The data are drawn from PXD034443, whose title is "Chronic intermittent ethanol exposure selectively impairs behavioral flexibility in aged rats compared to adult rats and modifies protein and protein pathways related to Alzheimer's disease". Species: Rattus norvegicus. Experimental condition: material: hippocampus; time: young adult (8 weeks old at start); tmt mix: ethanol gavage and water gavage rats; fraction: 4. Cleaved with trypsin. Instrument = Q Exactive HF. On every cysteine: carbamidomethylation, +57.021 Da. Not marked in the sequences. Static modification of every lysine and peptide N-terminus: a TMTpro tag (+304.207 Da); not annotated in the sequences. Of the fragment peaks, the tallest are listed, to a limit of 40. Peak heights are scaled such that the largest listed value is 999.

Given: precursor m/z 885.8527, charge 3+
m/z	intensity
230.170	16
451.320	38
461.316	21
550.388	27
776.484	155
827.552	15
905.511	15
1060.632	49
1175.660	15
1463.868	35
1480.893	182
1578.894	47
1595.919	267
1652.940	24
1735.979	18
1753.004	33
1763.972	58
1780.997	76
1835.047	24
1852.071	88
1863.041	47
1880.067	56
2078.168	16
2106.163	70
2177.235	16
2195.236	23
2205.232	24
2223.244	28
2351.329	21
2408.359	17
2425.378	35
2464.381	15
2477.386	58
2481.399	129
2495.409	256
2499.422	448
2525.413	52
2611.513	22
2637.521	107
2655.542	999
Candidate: RPLRPQVITDDGQVPEVK
Match probability: 99%
Mods: only the fixed ones; Molecular formula: C105[13C]14H201N29[15N]4O34; Calculated mass: 2654.5365 Da; Matched intensity: 65%; Cleavages seen: 9 of 17; Precursor neutral mass: 2654.536 Da; Order taken from the database: P2-R4, P5-D10, P15-E16
Fragment assignments:
* 451.320 = y1
* 461.316 = b1
* 550.388 = y2
* 776.484 = y4
* 827.552 = b4
* 1060.632 = y7
* 1175.660 = y8
* 1463.868 = b10-17
* 1480.893 = b10
* 1578.894 = b11-17
* 1595.919 = b11
* 1652.940 = b12
* 1753.004 = a13
* 1763.972 = b13-17
* 1780.997 = b13
* 1852.071 = a14
* 1863.041 = b14-17
* 1880.067 = b14
* 2078.168 = a16
* 2106.163 = b16
* 2177.235 = y17-18
* 2195.236 = y17
* 2205.232 = b17
* 2655.542 = precursor